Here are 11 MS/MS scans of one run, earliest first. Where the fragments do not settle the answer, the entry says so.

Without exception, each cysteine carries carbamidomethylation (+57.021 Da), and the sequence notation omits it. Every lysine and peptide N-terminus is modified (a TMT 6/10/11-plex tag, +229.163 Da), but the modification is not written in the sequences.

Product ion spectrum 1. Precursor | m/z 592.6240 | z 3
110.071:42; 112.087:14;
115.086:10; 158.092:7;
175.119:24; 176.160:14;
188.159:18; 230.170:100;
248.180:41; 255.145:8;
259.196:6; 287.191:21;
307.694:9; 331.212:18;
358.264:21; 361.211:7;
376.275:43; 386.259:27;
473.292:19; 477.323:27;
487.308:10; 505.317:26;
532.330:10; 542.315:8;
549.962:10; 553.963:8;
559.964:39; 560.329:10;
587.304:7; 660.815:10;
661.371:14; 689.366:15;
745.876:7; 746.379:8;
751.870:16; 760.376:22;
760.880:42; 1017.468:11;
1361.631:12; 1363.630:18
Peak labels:
| m/z | ion |
|---|---|
| 376.275 | y1 |
| 505.317 | y2 |
| 331.212 | y3++ |
| 287.191 | b1 |
| 386.259 | b2 |
| 473.292 | b3 |
| 560.329 | b4 |
| 689.366 | b5 |
| 487.308 | y2-H2O |
| 542.315 | b4-H2O |
| 1017.468 | b9-H3PO4 |
| 259.196 | a1 |
| 358.264 | a2 |
| 532.330 | a4 |
| 661.371 | a5 |
| 559.964 | precursor-H3PO4+++ |
| 112.087 | immonium R-NH3 |
| 230.170 | cleaved tag |
Top hit: GVSSES(+79.97)SGDREK (prob. 0.55); alternatively GVSSESS(+79.97)GDREK (prob. 0.40)
The peaks do not settle the modification site.

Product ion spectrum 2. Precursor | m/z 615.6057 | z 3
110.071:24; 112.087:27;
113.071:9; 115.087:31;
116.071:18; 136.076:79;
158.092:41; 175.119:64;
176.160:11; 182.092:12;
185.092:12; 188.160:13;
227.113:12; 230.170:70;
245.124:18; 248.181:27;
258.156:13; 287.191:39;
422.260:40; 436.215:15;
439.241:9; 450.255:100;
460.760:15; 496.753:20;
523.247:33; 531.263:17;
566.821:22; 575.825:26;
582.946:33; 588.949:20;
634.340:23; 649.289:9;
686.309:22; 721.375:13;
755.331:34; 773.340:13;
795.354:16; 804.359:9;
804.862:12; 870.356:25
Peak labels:
| m/z | ion |
|---|---|
| 175.119 | y1 |
| 436.215 | y4 |
| 523.247 | y5 |
| 686.309 | y6 |
| 287.191 | b1 |
| 450.255 | b2 |
| 634.340 | b4 |
| 721.375 | b5 |
| 439.241 | b6++ |
| 496.753 | b7++ |
| 158.092 | y1-NH3 |
| 245.124 | y2-NH3 |
| 755.331 | y7-H3PO4 |
| 870.356 | y8-H3PO4 |
| 649.289 | y12-H3PO4++ |
| 531.263 | b8-H3PO4++ |
| 422.260 | a2 |
| 582.946 | precursor-H3PO4+++ |
| 185.092 | internal PS |
| 112.087 | immonium R-NH3 |
| 136.076 | immonium Y |
| 230.170 | cleaved tag |
Top hit: GYPSSRDS(+79.97)YSSSSR (prob. 0.99)

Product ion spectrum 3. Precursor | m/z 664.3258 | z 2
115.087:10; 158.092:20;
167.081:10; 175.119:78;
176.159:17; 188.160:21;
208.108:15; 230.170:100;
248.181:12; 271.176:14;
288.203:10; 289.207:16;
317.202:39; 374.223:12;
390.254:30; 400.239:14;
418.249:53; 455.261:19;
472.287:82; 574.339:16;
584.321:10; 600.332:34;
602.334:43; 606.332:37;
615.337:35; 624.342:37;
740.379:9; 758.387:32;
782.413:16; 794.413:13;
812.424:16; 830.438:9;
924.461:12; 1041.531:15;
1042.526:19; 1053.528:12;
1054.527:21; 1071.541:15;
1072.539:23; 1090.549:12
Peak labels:
| m/z | ion |
|---|---|
| 175.119 | y1 |
| 288.203 | y2 |
| 472.287 | y4 |
| 317.202 | b1 |
| 418.249 | b2 |
| 602.334 | b4 |
| 158.092 | y1-NH3 |
| 271.176 | y2-NH3 |
| 455.261 | y4-NH3 |
| 812.424 | y8-H3PO4 |
| 400.239 | b2-H2O |
| 584.321 | b4-H2O |
| 758.387 | b6-H3PO4 |
| 289.207 | a1 |
| 390.254 | a2 |
| 574.339 | a4 |
| 615.337 | precursor-H3PO4++ |
| 230.170 | cleaved tag |
Top hit: STPSSS(+79.97)PSLR (prob. 0.90); alternatively STPSS(+79.97)SPSLR (prob. 0.05)
The peaks do not settle the modification site.

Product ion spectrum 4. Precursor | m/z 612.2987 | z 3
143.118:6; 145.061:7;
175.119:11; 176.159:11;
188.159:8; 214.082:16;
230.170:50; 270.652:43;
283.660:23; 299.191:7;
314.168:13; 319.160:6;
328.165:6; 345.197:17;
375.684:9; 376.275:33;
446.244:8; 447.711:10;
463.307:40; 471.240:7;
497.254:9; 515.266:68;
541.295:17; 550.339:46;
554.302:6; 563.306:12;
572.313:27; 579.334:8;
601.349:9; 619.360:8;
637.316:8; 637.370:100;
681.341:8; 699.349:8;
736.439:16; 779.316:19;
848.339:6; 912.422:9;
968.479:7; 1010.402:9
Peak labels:
| m/z | ion |
|---|---|
| 376.275 | y1 |
| 463.307 | y2 |
| 550.339 | y3 |
| 637.370 | y4 |
| 736.439 | y5 |
| 345.197 | b1 |
| 446.244 | b2 |
| 619.360 | y4-H2O |
| 515.266 | b3-H3PO4 |
| 699.349 | b5-H3PO4 |
| 779.316 | b5-H2O |
| 1010.402 | b8-H2O |
| 145.061 | internal SG |
| 230.170 | cleaved tag |
Top hit: DTS(+79.97)PSSGSAVSSSK (prob. 0.95)

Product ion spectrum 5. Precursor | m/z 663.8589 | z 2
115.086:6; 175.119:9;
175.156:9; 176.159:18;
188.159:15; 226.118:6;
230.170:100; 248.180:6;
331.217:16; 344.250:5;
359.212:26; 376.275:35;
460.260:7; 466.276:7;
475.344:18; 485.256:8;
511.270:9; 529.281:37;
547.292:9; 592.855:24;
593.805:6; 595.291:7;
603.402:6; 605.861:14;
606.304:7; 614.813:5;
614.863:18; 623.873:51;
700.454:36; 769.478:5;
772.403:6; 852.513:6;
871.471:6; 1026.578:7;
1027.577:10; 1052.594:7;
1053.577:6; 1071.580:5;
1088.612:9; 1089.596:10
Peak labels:
| m/z | ion |
|---|---|
| 376.275 | y1 |
| 475.344 | y2 |
| 603.402 | y3 |
| 700.454 | y4 |
| 359.212 | b1 |
| 460.260 | b2 |
| 769.478 | y5-H3PO4 |
| 529.281 | b3-H3PO4 |
| 331.217 | a1 |
| 614.863 | precursor-H3PO4++ |
| 230.170 | cleaved tag |
Top hit: ETS(+79.97)PQVK (prob. 0.99)

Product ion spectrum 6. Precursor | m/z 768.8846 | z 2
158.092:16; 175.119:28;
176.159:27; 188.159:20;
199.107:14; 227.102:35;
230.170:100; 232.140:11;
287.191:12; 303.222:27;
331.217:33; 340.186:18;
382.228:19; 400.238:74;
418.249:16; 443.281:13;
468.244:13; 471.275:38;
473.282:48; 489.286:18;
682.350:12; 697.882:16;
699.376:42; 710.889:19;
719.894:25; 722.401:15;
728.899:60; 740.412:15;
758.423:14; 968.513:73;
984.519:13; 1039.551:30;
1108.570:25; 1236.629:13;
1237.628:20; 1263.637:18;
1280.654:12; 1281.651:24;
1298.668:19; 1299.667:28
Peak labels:
| m/z | ion |
|---|---|
| 175.119 | y1 |
| 232.140 | y2 |
| 473.282 | y4 |
| 699.376 | y6 |
| 968.513 | y9 |
| 1039.551 | y10 |
| 331.217 | b1 |
| 158.092 | y1-NH3 |
| 682.350 | y6-NH3 |
| 1108.570 | y11-H3PO4 |
| 400.238 | b2-H3PO4 |
| 471.275 | b3-H3PO4 |
| 740.412 | b6-H3PO4 |
| 303.222 | a1 |
| 719.894 | precursor-H3PO4++ |
| 199.107 | internal TP |
| 227.102 | internal PE |
| 340.186 | internal PEI |
| 468.244 | internal PEIQ |
| 230.170 | cleaved tag |
Top hit: TS(+79.97)APATPEIQGR (prob. 0.90); alternatively TSAPAT(+79.97)PEIQGR (prob. 0.10)
The peaks do not settle the modification site.

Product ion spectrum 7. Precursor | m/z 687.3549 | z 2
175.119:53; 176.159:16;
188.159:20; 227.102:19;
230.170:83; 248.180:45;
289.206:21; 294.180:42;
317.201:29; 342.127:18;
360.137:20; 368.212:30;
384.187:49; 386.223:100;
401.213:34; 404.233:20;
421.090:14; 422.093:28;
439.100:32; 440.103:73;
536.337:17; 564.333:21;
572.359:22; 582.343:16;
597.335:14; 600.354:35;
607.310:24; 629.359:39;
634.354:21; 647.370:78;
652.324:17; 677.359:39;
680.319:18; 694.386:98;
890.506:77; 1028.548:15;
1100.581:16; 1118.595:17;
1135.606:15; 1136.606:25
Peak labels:
| m/z | ion |
|---|---|
| 175.119 | y1 |
| 401.213 | y3 |
| 597.335 | y5 |
| 694.386 | y6 |
| 890.506 | y8 |
| 317.201 | b1 |
| 680.319 | b4 |
| 384.187 | y3-NH3 |
| 677.359 | y6-NH3 |
| 386.223 | b2-H3PO4 |
| 582.343 | b4-H3PO4 |
| 289.206 | a1 |
| 652.324 | a4 |
| 227.102 | internal PE |
| 294.180 | internal PVP |
| 230.170 | cleaved tag |
Top hit: SS(+79.97)PVPPVPER (prob. 0.99)

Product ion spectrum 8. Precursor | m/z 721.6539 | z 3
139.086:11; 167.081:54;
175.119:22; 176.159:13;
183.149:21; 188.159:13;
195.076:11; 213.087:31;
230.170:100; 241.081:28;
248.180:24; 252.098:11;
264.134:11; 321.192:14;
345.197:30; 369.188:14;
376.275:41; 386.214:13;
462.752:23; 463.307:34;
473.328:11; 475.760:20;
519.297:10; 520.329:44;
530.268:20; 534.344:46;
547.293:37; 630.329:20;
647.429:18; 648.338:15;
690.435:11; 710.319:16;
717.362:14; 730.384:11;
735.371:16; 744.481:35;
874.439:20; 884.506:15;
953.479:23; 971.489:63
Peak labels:
| m/z | ion |
|---|---|
| 175.119 | y1 |
| 386.214 | y3 |
| 530.268 | y5 |
| 730.384 | y7 |
| 874.439 | y9 |
| 971.489 | y10 |
| 547.293 | b3 |
| 648.338 | b4 |
| 369.188 | y3-NH3 |
| 953.479 | y10-H2O |
| 630.329 | b4-H2O |
| 717.362 | b5-H3PO4 |
| 519.297 | a3 |
| 230.170 | cleaved tag |
Top hit: TSETS(+79.97)IS(+79.97)PPGSSIGSPNR (prob. 0.90); alternatively TSETSIS(+79.97)PPGS(+79.97)SIGSPNR (prob. 0.05)
The peaks do not settle the modification site.

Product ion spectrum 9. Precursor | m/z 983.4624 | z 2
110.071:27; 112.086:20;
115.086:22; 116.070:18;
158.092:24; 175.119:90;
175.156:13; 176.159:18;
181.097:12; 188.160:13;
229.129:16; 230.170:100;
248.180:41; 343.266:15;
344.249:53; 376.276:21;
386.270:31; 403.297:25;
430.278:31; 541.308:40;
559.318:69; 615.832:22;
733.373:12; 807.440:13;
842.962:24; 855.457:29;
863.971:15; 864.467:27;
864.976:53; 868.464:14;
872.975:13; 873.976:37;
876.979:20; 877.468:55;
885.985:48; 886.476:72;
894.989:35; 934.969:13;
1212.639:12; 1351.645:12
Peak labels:
| m/z | ion |
|---|---|
| 175.119 | y1 |
| 430.278 | y4 |
| 559.318 | y5 |
| 386.270 | b1 |
| 158.092 | y1-NH3 |
| 229.129 | y2-NH3 |
| 541.308 | y5-H2O |
| 112.086 | immonium R-NH3 |
| 230.170 | cleaved tag |
Top hit: RS(+79.97)RPTS(+79.97)FADELAAR (prob. 0.40); alternatively RS(+79.97)RPT(+79.97)SFADELAAR (prob. 0.30); alternatively RSRPT(+79.97)S(+79.97)FADELAAR (prob. 0.20)
The peaks do not settle the modification site.

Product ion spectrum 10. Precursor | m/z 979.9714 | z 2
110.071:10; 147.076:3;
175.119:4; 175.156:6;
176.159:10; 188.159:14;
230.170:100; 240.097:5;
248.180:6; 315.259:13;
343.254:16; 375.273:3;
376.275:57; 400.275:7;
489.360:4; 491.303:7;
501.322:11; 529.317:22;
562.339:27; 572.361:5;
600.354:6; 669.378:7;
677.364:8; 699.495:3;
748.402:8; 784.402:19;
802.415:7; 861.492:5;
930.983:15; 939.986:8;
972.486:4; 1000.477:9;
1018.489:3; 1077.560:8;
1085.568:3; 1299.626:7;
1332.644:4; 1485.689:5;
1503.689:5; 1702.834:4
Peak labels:
| m/z | ion |
|---|---|
| 376.275 | y1 |
| 491.303 | y2 |
| 562.339 | y3 |
| 677.364 | y4 |
| 748.402 | y5 |
| 861.492 | y6 |
| 1077.560 | y8 |
| 343.254 | b1 |
| 400.275 | b2 |
| 529.317 | b3 |
| 600.354 | b4 |
| 1332.644 | y11-H3PO4 |
| 669.378 | b5-H3PO4 |
| 784.402 | b6-H3PO4 |
| 1000.477 | b8-H3PO4 |
| 1299.626 | b11-H3PO4 |
| 1485.689 | b13-H3PO4 |
| 315.259 | a1 |
| 501.322 | a3 |
| 572.361 | a4 |
| 930.983 | precursor-H3PO4++ |
| 230.170 | cleaved tag |
Top hit: LGEAS(+79.97)DSELADADK (prob. 0.80); alternatively LGEASDS(+79.97)ELADADK (prob. 0.15)
The peaks do not settle the modification site.

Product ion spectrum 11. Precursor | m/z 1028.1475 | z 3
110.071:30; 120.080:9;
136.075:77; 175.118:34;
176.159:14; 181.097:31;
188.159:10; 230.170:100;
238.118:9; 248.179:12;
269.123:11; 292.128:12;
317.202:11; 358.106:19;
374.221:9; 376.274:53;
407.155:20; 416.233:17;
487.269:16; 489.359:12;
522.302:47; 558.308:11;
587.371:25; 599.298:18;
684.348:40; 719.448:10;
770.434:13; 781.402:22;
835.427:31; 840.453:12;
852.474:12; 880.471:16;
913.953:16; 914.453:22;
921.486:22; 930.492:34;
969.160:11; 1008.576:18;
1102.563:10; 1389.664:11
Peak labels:
| m/z | ion |
|---|---|
| 175.118 | y1 |
| 522.302 | y4 |
| 835.427 | y7 |
| 1389.664 | y12 |
| 913.953 | y16++ |
| 416.233 | b2 |
| 487.269 | b3 |
| 558.308 | b4 |
| 684.348 | b6-H3PO4 |
| 781.402 | b7-H3PO4 |
| 880.471 | b8-H3PO4 |
| 120.080 | immonium F |
| 230.170 | cleaved tag |
| 914.453 | y16++ isotope |
Top hit: GEAAGS(+79.97)PVPT(+79.97)PPRSPAQEEPTDFLSR (prob. 0.85); alternatively GEAAGS(+79.97)PVPTPPRS(+79.97)PAQEEPTDFLSR (prob. 0.05)
The peaks do not settle the modification site.

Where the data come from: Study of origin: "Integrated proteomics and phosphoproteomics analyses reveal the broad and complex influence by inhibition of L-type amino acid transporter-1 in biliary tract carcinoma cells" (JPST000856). Sample from Homo sapiens. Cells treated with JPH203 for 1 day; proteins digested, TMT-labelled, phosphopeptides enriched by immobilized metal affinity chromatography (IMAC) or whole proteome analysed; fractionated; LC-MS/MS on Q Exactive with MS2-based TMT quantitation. Recorded for this sample: strain: KKU-213; material: biliary tract cancer cells; extract: IMAC phosphopeptide enrichment. The proteins had been digested by trypsin. Source instrument: Q Exactive.